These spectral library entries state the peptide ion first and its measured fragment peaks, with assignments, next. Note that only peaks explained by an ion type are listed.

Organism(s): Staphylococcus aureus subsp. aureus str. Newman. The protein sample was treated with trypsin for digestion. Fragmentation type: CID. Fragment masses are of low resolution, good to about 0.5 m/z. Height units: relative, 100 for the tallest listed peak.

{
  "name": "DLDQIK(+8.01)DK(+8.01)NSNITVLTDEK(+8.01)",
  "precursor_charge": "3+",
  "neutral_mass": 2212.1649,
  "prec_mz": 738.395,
  "peakList": [[585.33,12,"b5"],[613.44,23,"y5"],[712.45,24,"y6"],[795.51,14,"y7-H2O"],[813.53,78,"y7"],[926.46,20,"y8"],[965.59,100,"b17++"],[993.01,29,"y17++"],[1040.75,11,"y9 or y18-H2O++"]]
}
Chance of being right: 99%

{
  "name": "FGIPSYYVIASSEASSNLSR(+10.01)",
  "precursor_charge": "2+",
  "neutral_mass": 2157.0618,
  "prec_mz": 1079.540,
  "peakList": [[586.42,13,"y5"],[647.30,9,"b6-H2O"],[673.38,24,"y6"],[744.42,17,"y7"],[873.62,16,"y8"],[899.51,10,"a8"],[912.15,15,"y17-H2O++"],[920.94,54,"y17++"],[927.47,19,"b8"],[928.57,12,"b8 13C"],[960.57,34,"y9"],[961.55,12,"y9 13C"],[1012.62,11,"a9"],[1040.60,13,"b9"],[1047.51,92,"y10"],[1048.50,24,"y10 13C"],[1100.54,8,"y11-H2O"],[1111.69,10,"b10"],[1118.57,100,"y11"],[1119.60,33,"y11 13C"],[1231.65,64,"y12"],[1232.77,29,"y12 13C"],[1330.74,36,"y13"],[1331.84,12,"y13 13C"],[1414.73,8,"b13"],[1493.81,32,"y14"],[1494.80,16,"y14 13C"]]
}
Chance of being right: 99%

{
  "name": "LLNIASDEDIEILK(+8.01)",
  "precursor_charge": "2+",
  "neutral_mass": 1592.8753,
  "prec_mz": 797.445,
  "peakList": [[341.30,14,"b3"],[426.33,9,"a4"],[454.33,12,"b4"],[508.40,10,"b5-NH3"],[525.41,11,"b5"],[623.50,9,"y5"],[684.46,11,"y12++"],[738.59,11,"y6"],[867.49,13,"y7"],[982.71,27,"y8"],[1069.67,80,"y9"],[1140.66,100,"y10"],[1253.79,14,"y11"],[1367.79,12,"y12"]]
}
Chance of being right: 99%